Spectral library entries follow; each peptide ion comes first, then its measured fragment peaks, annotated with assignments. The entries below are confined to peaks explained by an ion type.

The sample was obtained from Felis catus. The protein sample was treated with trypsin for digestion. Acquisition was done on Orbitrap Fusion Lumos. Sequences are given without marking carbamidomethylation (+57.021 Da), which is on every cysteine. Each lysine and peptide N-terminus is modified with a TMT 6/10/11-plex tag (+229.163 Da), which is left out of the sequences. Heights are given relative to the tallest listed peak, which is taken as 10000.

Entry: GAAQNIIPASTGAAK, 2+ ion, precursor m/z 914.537
230.170  2491 whole tag
287.191  521 b1
330.233  591 a2
358.228  1107 b2
376.275  1722 y1
429.265  1085 b3
447.312  1218 y2
529.330  556 a4
557.323  1876 b4
575.370  1017 y4
643.368  435 a5
671.367  5874 b5
676.415  558 y5
756.455  1964 a6
763.450  1344 y6
784.451  5698 b6
869.541  610 a7
880.499  540 b7-NH3
897.534  4856 b7
905.538  665 p-H2O(2+)
906.023  1011 p-NH3(2+)
931.539  10000 y8
1044.623  2405 y9
1271.746  1135 y11
1381.773  448 b13
Confidence: confident, 99%